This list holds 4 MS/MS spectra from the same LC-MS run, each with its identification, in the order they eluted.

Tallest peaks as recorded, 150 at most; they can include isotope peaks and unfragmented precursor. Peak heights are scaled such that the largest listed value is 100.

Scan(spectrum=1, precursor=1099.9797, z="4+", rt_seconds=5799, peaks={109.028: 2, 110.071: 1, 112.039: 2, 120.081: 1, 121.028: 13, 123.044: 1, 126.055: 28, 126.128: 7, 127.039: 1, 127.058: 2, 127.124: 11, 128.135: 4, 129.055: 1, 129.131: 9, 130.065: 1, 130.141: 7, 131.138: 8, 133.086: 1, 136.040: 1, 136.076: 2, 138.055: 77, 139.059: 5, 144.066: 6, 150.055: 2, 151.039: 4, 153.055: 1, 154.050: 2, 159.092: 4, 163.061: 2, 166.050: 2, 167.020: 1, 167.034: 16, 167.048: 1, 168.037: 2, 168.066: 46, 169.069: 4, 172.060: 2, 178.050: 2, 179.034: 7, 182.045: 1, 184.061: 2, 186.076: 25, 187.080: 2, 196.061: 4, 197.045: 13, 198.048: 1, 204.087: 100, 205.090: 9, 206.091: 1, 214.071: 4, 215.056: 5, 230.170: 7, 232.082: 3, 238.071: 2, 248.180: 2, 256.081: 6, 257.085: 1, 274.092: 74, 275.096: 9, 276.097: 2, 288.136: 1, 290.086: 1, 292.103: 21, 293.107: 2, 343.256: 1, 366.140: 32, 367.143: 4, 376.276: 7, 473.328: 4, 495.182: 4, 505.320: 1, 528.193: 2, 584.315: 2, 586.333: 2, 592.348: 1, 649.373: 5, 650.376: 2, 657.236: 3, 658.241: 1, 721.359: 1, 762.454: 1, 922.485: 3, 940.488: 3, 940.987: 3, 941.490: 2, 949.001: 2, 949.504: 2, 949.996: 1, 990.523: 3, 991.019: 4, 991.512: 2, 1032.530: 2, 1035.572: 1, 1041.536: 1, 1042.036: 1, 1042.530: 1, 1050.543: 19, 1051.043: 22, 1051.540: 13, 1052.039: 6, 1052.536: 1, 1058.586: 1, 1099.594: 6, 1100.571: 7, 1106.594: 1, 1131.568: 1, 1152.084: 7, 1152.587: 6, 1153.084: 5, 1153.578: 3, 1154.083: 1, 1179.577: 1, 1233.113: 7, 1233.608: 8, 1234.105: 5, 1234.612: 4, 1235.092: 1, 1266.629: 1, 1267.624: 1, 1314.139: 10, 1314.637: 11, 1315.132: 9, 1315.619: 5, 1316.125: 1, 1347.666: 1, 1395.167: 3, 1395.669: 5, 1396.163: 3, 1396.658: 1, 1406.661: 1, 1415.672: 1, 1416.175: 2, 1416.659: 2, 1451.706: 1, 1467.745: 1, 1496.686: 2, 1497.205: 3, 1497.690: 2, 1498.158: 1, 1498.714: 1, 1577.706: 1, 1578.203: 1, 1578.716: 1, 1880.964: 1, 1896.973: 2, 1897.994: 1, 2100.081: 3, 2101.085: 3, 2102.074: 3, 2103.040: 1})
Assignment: (tmt)-NSSLC(cam)ALC(cam)IGSEK(tmt) plus an N-glycan near 2499 Da; its composition is open, taking the precursor as the M+1 isotope peak
Posterior probability: 0.90
Fragment assignments:
reporter 126.128
reporter 127.124
reporter 128.135
reporter 129.131
reporter 130.141
reporter 131.138
HexNAc fragment 138.055
HexNAc fragment isotope 139.059
HexNAc fragment 144.066
HexNAc-2H2O 168.066
HexNAc-2H2O isotope 169.069
HexNAc-H2O 186.076
HexNAc-H2O isotope 187.080
HexNAc 204.087
HexNAc isotope 205.090
HexNAc 2nd isotope 206.091
whole tag 230.170
HexHexNAc 366.140
HexHexNAc isotope 367.143
y1 376.276
y2 505.320
Hex2HexNAc 528.193
y3 592.348
y4 649.373
y4 isotope 650.376
y5 762.454
y6 922.485
Y0++ 949.001
Y0++ isotope 949.504
y7 1035.572
Y1++ 1050.543
Y1++ isotope 1051.043
Y1++ 2nd isotope 1051.540
Y1++ 3rd isotope 1052.039
y8 1106.594
Y2++ 1152.084
Y2++ isotope 1152.587
Y2++ 2nd isotope 1153.084
Y2++ 3rd isotope 1153.578
Y3++ 1233.113
Y3++ isotope 1233.608
Y3++ 2nd isotope 1234.105
Y3++ 3rd isotope 1234.612
y9 1266.629
y9 isotope 1267.624
Y4++ 1314.139
Y4++ isotope 1314.637
Y4++ 2nd isotope 1315.132
Y5++ 1395.167
Y5++ isotope 1395.669
Y5++ 2nd isotope 1396.163
Y5++ 3rd isotope 1396.658
Y0 1896.973
Y1 2100.081
Y1 isotope 2101.085
Y1 2nd isotope 2102.074

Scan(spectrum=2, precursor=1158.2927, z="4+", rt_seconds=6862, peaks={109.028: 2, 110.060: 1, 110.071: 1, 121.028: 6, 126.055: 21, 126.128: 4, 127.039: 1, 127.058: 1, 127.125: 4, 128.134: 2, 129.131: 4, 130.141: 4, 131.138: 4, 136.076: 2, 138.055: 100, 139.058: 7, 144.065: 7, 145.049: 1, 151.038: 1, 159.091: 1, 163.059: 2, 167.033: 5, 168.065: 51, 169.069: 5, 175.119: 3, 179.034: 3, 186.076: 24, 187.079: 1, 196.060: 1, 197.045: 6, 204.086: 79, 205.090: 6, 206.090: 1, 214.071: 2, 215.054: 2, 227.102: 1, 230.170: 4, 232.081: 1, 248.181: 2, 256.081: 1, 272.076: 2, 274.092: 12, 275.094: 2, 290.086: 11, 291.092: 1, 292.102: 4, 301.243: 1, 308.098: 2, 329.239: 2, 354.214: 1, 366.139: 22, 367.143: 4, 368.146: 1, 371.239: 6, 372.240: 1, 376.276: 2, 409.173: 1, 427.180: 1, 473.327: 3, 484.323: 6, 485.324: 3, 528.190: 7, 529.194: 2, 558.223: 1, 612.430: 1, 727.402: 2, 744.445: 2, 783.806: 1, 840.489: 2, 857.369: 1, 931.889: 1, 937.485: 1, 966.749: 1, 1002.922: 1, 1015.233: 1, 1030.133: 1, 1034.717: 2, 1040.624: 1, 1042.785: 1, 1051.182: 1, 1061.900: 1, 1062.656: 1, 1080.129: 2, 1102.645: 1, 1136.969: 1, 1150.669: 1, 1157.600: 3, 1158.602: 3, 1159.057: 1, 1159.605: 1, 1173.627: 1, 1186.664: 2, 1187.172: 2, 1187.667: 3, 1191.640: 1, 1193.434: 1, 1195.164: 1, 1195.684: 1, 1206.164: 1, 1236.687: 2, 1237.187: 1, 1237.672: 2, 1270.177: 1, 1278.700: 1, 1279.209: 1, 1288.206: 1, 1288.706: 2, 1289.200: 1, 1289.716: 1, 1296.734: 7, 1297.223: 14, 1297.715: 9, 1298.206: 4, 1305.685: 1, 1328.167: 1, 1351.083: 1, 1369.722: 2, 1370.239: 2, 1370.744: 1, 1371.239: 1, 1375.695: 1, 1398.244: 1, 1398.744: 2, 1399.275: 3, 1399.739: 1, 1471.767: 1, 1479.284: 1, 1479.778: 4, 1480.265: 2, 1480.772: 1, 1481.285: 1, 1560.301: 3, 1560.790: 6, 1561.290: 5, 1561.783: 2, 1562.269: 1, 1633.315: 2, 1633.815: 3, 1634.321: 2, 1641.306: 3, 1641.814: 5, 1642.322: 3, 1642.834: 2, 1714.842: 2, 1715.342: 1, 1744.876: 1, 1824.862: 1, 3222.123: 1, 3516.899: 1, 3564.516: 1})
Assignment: (tmt)-VTNETLTLTFTVLQDIPVR plus an N-glycan near 2239 Da; its composition is open, taking the precursor as the M+2 isotope peak
Posterior probability: 0.90
Fragment assignments:
reporter 126.128
reporter 127.125
reporter 128.134
reporter 129.131
reporter 130.141
reporter 131.138
HexNAc fragment 138.055
HexNAc fragment isotope 139.058
HexNAc fragment 144.065
HexNAc-2H2O 168.065
HexNAc-2H2O isotope 169.069
y1 175.119
HexNAc-H2O 186.076
HexNAc-H2O isotope 187.079
HexNAc 204.086
HexNAc isotope 205.090
whole tag 230.170
b1 329.239
HexHexNAc 366.139
HexHexNAc isotope 367.143
HexHexNAc 2nd isotope 368.146
y3 371.239
y3 isotope 372.240
y4 484.323
y4 isotope 485.324
Hex2HexNAc 528.190
Hex2HexNAc isotope 529.194
y6 727.402
y7 840.489
Y0++ 1195.164
y11 1288.706
y11 isotope 1289.716
Y1++ 1296.734
Y2++ 1398.244
Y2++ isotope 1398.744
Y3++ 1479.284
Y3++ isotope 1479.778
Y4++ 1560.301
Y4++ isotope 1560.790
Y4++ 2nd isotope 1561.290
Y4++ 3rd isotope 1561.783

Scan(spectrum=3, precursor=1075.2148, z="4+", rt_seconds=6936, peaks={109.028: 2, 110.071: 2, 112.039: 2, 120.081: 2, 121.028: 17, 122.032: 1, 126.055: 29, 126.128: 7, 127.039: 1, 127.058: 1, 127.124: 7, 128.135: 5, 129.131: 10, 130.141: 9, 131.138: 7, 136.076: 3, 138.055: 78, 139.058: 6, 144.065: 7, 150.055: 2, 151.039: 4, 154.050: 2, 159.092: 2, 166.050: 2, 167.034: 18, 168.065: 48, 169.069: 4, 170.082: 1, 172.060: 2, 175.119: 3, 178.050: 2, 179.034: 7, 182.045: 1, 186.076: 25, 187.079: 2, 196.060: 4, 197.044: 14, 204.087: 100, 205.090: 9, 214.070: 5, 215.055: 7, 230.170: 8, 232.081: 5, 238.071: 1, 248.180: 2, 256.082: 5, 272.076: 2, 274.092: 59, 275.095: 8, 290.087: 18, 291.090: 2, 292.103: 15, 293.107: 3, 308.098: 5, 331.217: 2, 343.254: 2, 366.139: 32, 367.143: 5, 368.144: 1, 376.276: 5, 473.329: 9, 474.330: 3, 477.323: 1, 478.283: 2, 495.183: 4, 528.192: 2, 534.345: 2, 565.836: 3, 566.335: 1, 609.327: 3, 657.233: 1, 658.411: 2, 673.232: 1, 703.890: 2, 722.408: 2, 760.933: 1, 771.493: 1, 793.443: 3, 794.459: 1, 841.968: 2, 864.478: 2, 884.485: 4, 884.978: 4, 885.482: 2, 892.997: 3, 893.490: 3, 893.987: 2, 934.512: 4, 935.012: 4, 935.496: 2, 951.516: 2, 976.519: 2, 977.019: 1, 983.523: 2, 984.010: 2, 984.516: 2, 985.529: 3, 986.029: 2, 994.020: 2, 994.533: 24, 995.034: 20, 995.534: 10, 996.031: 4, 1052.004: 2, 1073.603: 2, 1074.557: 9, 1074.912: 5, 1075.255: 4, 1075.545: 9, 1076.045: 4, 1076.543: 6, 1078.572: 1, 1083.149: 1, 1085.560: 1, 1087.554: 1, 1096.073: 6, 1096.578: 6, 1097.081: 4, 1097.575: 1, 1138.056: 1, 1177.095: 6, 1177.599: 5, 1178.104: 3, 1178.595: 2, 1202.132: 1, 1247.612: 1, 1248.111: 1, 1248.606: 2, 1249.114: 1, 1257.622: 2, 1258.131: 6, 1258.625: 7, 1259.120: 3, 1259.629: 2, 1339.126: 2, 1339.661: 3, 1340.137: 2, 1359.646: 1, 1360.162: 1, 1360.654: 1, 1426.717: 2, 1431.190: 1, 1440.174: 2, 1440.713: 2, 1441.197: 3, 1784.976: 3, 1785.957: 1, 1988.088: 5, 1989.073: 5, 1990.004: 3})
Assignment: (tmt)-TFMLAASWN(HexNAc4Hex5NeuAc2NeuGc1)GTK(tmt) at M+1
Posterior probability: 0.90
Modifications: a TMT 6/10/11-plex tag on the N-terminus, an N-glycan of composition HexNAc4Hex5NeuAc2NeuGc1 on N9 and a TMT 6/10/11-plex tag on K12
Chemical formula: C171[13C]8H284N24[15N]2O91S
Calculated mass: 4295.8324 Da
Fragment assignments:
immonium F 120.081
reporter 126.128
reporter 127.124
reporter 128.135
reporter 129.131
reporter 130.141
reporter 131.138
HexNAc fragment 138.055
HexNAc fragment isotope 139.058
HexNAc fragment 144.065
immonium W 159.092
HexNAc-2H2O 168.065
HexNAc-2H2O isotope 169.069
HexNAc-H2O 186.076
HexNAc-H2O isotope 187.079
HexNAc 204.087
HexNAc isotope 205.090
whole tag 230.170
NeuAc-H2O 274.092
NeuAc-H2O isotope 275.095
NeuGc-H2O 290.087
NeuGc-H2O isotope 291.090
NeuAc 292.103
NeuAc isotope 293.107
NeuGc 308.098
b1 331.217
HexHexNAc 366.139
HexHexNAc isotope 367.143
HexHexNAc 2nd isotope 368.144
y1 376.276
y2 477.323
b2 478.283
Hex2HexNAc 528.192
y3 534.345
b3 609.327
HexHexNAcNeuAc 657.233
b4 722.408
b5 793.443
b6 864.478
Y0++ 892.997
b7 951.516
Y1++ 994.533
Y1++ isotope 995.034
Y1++ 2nd isotope 995.534
Y1++ 3rd isotope 996.031
Y2++ 1096.073
Y2++ isotope 1096.578
Y2++ 2nd isotope 1097.081
Y2++ 3rd isotope 1097.575
Y3++ 1177.095
Y3++ isotope 1177.599
Y3++ 2nd isotope 1178.104
Y4++ 1258.131
Y4++ isotope 1258.625
Y4++ 2nd isotope 1259.120
Y4++ 3rd isotope 1259.629
Y0 1784.976

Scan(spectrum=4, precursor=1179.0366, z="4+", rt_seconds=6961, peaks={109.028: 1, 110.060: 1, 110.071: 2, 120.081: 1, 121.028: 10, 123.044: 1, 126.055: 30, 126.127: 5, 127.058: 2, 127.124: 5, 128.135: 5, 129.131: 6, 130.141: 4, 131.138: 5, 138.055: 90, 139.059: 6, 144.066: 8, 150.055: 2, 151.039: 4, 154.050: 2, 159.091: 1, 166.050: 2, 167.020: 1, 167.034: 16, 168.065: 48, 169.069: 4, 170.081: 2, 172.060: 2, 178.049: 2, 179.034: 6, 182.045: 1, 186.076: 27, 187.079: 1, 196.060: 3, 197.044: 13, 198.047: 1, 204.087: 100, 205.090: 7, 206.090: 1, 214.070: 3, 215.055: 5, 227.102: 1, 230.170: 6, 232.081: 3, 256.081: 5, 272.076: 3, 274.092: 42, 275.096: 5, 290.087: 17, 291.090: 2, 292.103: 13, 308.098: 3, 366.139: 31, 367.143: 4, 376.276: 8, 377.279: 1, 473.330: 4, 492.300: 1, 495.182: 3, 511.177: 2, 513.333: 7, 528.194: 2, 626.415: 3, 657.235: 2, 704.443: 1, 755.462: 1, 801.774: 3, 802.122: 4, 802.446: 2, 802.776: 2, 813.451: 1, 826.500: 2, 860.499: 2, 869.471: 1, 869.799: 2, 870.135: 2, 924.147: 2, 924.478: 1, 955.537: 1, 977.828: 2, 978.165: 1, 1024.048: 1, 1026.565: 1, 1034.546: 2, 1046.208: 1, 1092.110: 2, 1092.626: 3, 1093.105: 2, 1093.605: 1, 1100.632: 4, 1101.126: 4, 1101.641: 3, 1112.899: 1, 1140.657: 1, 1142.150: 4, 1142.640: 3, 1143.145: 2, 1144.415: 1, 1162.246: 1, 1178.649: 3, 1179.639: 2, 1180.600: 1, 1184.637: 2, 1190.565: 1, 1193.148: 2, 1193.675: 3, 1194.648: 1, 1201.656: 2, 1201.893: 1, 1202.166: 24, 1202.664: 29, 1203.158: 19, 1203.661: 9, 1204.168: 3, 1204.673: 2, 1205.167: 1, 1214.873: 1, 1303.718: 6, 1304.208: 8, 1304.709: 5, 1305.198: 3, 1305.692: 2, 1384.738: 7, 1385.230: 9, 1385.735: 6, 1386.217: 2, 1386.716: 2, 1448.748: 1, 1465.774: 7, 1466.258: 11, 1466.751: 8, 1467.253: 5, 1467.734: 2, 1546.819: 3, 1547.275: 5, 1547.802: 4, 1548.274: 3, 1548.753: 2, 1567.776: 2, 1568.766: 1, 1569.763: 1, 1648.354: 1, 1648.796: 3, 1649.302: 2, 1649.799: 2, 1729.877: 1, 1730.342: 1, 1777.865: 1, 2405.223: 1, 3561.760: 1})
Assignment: (tmt)-GLGFN(HexNAc4Hex5NeuAc2NeuGc1)LTELAEAEIHK(tmt) at M+1
Posterior probability: 0.90
Modifications: a TMT 6/10/11-plex tag on the N-terminus, an N-glycan of composition HexNAc4Hex5NeuAc2NeuGc1 on N5 and a TMT 6/10/11-plex tag on K16
Chemical formula: C189[13C]8H317N29[15N]2O99
Calculated mass: 4711.0933 Da
Protein match: Alpha-1-antiproteinase (SERPINA1, P34955)
Fragment assignments:
immonium H 110.071
immonium F 120.081
reporter 126.127
reporter 127.124
reporter 128.135
reporter 129.131
reporter 130.141
reporter 131.138
HexNAc fragment 138.055
HexNAc fragment isotope 139.059
HexNAc fragment 144.066
HexNAc-2H2O 168.065
HexNAc-2H2O isotope 169.069
HexNAc-H2O 186.076
HexNAc-H2O isotope 187.079
HexNAc 204.087
HexNAc isotope 205.090
whole tag 230.170
NeuAc-H2O 274.092
NeuAc-H2O isotope 275.096
NeuGc-H2O 290.087
NeuGc-H2O isotope 291.090
NeuAc 292.103
NeuGc 308.098
HexHexNAc 366.139
HexHexNAc isotope 367.143
y1 376.276
y1 isotope 377.279
y2 513.333
Hex2HexNAc 528.194
y3 626.415
HexHexNAcNeuAc 657.235
y4 755.462
Y1+++ 801.774
y5 826.500
Y2+++ 869.471
Y2+++ isotope 869.799
Y2+++ 2nd isotope 870.135
y6 955.537
y7 1026.565
Y0++ 1100.632
Y0++ isotope 1101.126
Y1++ 1202.166
Y1++ isotope 1202.664
Y1++ 2nd isotope 1203.158
Y1++ 3rd isotope 1203.661
Y2++ 1303.718
Y3++ 1384.738
Y3++ isotope 1385.230
Y3++ 2nd isotope 1385.735
Y4++ 1465.774

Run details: The sample analysed here came from Bos taurus. Sample details: material: serum; time: 12-24 h after calving; mixed groups: retained placenta and physiologic puerperium samples plus pooled internal standard. Proteolysis was carried out with trypsin. Source instrument: Q Exactive.